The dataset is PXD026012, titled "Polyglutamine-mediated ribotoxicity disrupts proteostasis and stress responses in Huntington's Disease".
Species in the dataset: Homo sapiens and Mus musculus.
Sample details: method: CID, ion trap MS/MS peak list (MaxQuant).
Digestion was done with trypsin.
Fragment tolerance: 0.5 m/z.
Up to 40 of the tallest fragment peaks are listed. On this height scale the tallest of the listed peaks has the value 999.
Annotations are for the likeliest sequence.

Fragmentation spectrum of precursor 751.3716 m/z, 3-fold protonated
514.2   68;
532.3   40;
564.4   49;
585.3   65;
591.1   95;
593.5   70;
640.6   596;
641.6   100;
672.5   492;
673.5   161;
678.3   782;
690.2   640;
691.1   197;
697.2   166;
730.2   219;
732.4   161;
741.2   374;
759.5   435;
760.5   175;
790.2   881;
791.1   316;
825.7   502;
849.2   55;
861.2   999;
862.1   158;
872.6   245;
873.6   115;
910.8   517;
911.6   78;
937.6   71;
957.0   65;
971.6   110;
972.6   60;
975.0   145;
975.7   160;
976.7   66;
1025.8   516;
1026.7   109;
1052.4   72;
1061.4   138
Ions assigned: 514.2 b5-18, 532.3 b5, 585.3 b6-18, 593.5 y5, 640.6 y10^2, 697.2 y11^2, 732.4 y12^2, 790.2 y13^2, 825.7 y14^2, 861.2 y15^2, 910.8 y16^2, 975.0 y17^2, 1025.8 y18^2, 1061.4 y19^2
Proposed peptide: MATEVAADALGEEWK[Carbamidomethyl]GYVVR
How sure: long shot, 25%
Other candidates: MATEVAADALGE[Carbamidomethyl]EWKGYVVR (long shot, 25%); MATEVAADALGEE[Carbamidomethyl]WKGYVVR (long shot, 25%)
These differ only in where the modification sits.